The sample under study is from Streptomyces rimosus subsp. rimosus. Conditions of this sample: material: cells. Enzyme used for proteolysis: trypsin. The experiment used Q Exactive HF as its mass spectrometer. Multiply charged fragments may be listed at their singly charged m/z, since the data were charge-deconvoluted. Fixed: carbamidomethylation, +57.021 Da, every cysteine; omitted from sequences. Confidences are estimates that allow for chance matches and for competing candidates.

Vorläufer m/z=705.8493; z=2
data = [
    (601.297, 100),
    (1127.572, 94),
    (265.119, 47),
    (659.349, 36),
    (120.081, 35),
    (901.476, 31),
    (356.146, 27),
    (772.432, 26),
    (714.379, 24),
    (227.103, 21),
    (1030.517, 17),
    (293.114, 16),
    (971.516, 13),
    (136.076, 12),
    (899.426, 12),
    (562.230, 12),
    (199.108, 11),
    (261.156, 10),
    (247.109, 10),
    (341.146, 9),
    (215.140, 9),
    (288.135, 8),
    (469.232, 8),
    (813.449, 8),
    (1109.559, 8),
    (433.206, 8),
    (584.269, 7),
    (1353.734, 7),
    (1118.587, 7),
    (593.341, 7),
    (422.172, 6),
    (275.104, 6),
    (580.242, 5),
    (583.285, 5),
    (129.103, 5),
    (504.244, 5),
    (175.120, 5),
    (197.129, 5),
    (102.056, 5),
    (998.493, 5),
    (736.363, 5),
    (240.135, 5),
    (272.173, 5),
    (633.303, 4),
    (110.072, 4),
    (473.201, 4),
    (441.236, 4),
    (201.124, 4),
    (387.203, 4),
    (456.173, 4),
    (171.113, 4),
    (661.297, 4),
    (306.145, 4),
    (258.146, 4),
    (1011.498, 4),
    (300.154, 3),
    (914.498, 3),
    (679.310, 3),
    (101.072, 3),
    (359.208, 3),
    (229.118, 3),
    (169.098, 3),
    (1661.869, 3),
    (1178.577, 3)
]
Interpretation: EYFGTVIPAGDNK
Reliability: 0.99
Calculated monoisotopic mass: 1409.6827 Da; Share of listed intensity explained: 47%; Bond coverage: 9 of 12; Protein match: FeS cluster assembly protein SufB (sufB, A0ABY3Z8R3); Taxon: Streptomyces rimosus; Order taken from the database: E1-Y2, G10-D11, N12-K13
Fragment annotation:
a1	102.06
imm(F)	120.08
y1-H2O	129.10
imm(Y)	136.08
internal PA	169.10
internal TV	201.12
internal GTV-H2O	240.14
internal GTV	258.15
y2	261.16
a2	265.12
b2-H2O	275.10
internal FGT-H2O	288.14
b2	293.11
internal FGT	306.15
internal PAGD	341.15
b3-H2O	422.17
y4	433.21
y5	504.24
b5-H2O	580.24
y6-H2O	583.29
y6-NH3	584.27
y6	601.30
b6-H2O	679.31
y7	714.38
y8	813.45
y9	914.50
y10	971.52
y11	1118.59